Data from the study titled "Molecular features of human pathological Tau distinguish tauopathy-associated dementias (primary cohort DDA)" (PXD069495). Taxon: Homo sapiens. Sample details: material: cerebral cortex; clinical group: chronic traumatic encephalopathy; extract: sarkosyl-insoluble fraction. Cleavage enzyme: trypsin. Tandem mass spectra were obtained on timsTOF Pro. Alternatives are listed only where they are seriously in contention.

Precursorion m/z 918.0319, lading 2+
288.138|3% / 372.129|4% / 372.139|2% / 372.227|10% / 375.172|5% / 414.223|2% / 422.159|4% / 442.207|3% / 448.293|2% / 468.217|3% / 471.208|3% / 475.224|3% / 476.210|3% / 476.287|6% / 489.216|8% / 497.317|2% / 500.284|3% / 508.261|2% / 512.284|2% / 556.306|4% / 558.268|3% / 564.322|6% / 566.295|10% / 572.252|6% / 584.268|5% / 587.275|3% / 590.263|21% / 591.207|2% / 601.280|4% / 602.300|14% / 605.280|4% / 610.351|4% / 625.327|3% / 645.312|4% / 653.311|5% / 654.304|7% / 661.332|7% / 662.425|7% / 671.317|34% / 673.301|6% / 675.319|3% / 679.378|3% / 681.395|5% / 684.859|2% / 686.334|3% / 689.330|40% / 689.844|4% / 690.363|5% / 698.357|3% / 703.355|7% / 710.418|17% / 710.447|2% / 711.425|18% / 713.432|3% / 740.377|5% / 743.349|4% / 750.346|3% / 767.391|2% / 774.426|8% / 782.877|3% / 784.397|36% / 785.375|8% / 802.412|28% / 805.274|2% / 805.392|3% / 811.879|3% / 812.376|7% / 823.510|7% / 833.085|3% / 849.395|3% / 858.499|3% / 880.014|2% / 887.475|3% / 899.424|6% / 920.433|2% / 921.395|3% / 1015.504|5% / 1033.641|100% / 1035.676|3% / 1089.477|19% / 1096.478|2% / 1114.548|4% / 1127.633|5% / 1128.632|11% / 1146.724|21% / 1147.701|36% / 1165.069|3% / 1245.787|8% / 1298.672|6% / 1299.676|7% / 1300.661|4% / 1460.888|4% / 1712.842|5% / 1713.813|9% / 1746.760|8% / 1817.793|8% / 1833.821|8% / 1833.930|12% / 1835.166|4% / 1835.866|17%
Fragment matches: 372.227 y3 +PQK, 500.284 y4 +Q, 710.418 y6 +PL, 823.510 y7 +I, 1033.641 y9 +PI, 1146.724 y10 +I, 1245.787 y11 +V, 1460.888 y13 +NT, 375.172 b3 +SLC(pam), 489.216 b4 +N, 590.263 b5 +T, 689.330 b6 +V, 802.412 b7 +I, 471.208 b4-H2O, 572.252 b5-H2O, 671.317 b6-H2O, 784.397 b7-H2O, 785.375 b7-NH3, 661.332 a6, 288.138 int(LC(pam)), 662.425 int(PIIPLQ)
Call: SLC(pam)NTVIPIIPLQPQK (confidence 99%)
PTMs: propionamide on C3; Backbone bonds with an ion: 9 of 15; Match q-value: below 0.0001; Protein: E3 ubiquitin-protein ligase UBR1 (UBR1, Q8IWV7); Residues: 1202-1217; Species: Homo sapiens; Precursor neutral mass: 1834.049 Da